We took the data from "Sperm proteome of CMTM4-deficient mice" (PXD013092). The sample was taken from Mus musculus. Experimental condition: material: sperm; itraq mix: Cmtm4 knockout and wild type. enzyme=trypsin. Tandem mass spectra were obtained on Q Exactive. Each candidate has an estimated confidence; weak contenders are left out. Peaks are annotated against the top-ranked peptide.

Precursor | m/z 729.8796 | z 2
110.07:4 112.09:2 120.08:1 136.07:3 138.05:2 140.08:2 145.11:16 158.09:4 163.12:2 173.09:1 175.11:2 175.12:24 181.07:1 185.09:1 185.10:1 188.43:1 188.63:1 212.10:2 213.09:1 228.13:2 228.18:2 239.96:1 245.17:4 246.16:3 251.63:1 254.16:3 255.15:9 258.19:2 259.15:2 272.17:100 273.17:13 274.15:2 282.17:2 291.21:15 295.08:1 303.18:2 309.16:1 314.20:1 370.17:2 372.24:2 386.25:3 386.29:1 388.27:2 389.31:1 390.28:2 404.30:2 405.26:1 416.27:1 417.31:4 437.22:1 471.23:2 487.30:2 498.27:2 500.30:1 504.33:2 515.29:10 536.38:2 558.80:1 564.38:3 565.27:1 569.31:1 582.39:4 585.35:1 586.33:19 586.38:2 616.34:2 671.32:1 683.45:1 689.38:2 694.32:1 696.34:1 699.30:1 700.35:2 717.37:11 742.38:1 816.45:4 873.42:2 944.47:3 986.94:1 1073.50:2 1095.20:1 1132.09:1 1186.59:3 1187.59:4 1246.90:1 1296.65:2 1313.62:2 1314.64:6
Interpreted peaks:
175.12	y1+
272.17	y2+
742.38	y6+
873.42	y7+
437.22	y7++
944.47	y8+
1073.50	y9+
1186.59	y10+
273.17	b1+
386.25	b2+
515.29	b3+
586.33	b4+
717.37	b5+
816.45	b6+
1187.59	b9+
158.09	y1-NH3+
254.16	y2-H2O+
255.15	y2-NH3+
370.17	y3-NH3+
498.27	b3-NH3+
569.31	b4-NH3+
700.35	b5-NH3+
245.17	a1+
487.30	a3+
689.38	a5+
185.09	int(DP-CO)
213.09	int(DP)
228.13	int(VQ)
112.09	imm R-NH3
145.11	tag ion
Best candidate: [iTRAQ4plex]-QLEAMVQQDPR
Confidence: high, 99%
Formula: C58[13C]3H103N18[15N]O20S
Precursor mass error: +1.9 ppm
Cleavages seen: 8 of 10
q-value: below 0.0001
Protein's organism: Mus musculus
Order taken from the database: Q7-D9